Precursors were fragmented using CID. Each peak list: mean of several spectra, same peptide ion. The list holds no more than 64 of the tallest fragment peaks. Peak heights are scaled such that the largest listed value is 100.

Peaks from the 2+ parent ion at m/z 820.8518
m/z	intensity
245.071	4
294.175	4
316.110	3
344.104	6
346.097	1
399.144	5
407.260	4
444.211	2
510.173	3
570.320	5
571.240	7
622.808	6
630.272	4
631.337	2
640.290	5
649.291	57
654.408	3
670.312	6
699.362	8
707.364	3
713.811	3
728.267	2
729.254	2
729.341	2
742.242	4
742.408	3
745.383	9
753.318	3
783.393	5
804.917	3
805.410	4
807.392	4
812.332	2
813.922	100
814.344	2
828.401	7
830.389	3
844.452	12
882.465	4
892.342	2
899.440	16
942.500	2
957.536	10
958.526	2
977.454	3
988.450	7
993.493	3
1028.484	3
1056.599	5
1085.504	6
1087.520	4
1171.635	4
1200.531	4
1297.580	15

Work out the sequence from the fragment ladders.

The precursor ion at m/z 820.8518 carries charge 2+, so its neutral mass is 1639.689 Da.

The y ions, taken from the C-terminus, build up from water plus a proton (19.018):
y2 294.175: +275.157 = a gap that may be F + K (this step gives no order)
y3 407.260: +113.085 = L/I
y4 570.320: +163.060 = Y
y5 699.362: +129.042 = E
y6 828.401: +129.039 = E
y7 899.440: +71.039 = A
y8 1028.484: +129.044 = E
y9 1085.504: +57.020 = G
y10 1200.531: +115.027 = D
y11 1297.580: +97.049 = P
From the final y ion to the whole peptide (MH+): 343.12 = a gap of unknown composition

We read the b series from the N-terminus, starting from a proton (1.007):
b(n) 344.104: +343.097 = a gap of unknown composition
b(n) 742.242: +398.138 = a gap of unknown composition

What the steps support is [343.097]PDGEAEEYL[275.157]; they leave the rest open. Read L as L or I.

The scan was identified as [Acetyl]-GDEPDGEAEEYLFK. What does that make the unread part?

343.097 = [Acetyl]-GDE (calculated 343.102)
275.157 = FK (calculated 275.163)
Whole peptide: calculated 1639.689 Da, measured 1639.689.

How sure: 0.99
Fragment ions:
* 294.18 = y2
* 316.11 = a3
* 344.10 = b3
* 399.14 = internal EPDG
* 407.26 = y3
* 570.32 = y4
* 640.29 = y11-H2O++
* 649.29 = y11++
* 699.36 = y5
* 713.81 = y12++
* 742.24 = b7
* 812.33 = precursor-NH3++
* 828.40 = y6
* 899.44 = y7
* 1028.48 = y8
* 1085.50 = y9
* 1200.53 = y10
* 1297.58 = y11